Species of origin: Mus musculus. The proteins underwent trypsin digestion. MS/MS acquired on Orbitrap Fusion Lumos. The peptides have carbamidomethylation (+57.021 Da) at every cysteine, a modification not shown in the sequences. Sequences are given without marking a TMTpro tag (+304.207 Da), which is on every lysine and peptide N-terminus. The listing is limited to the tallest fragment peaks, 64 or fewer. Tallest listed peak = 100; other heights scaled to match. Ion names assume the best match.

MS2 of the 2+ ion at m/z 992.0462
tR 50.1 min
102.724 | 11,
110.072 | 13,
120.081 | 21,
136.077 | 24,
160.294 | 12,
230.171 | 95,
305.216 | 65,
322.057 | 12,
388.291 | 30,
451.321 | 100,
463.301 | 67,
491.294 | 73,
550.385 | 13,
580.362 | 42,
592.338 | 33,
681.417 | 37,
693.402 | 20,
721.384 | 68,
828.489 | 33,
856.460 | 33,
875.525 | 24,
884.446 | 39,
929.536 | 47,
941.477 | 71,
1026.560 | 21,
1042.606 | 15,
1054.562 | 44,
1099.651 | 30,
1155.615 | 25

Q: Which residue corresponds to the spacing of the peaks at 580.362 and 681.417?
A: The separation is 101.055, consistent with threonine (T) at residue mass 101.048.

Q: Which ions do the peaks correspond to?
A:
m/z 120.081: imm F
m/z 136.077: imm Y
m/z 305.216: intact tag
m/z 451.321: y1
m/z 463.301: a1
m/z 491.294: b1
m/z 580.362: y2
m/z 592.338: b2
m/z 681.417: y3
m/z 693.402: a3
m/z 721.384: b3
m/z 828.489: y4
m/z 856.460: a4
m/z 884.446: b4
m/z 929.536: y5
m/z 941.477: b5
m/z 1026.560: a6
m/z 1042.606: y6
m/z 1054.562: b6
m/z 1099.651: y7
m/z 1155.615: b7

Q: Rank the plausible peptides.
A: WTEYGLTFTEK (0.99)

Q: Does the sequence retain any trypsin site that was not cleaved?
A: None present.

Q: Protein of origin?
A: Non-selective voltage-gated ion channel VDAC1 (Vdac1, Q60932), residues 77 to 87.

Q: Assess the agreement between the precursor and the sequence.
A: m/z calculated: 992.0396. Resulting error: +6.7 ppm.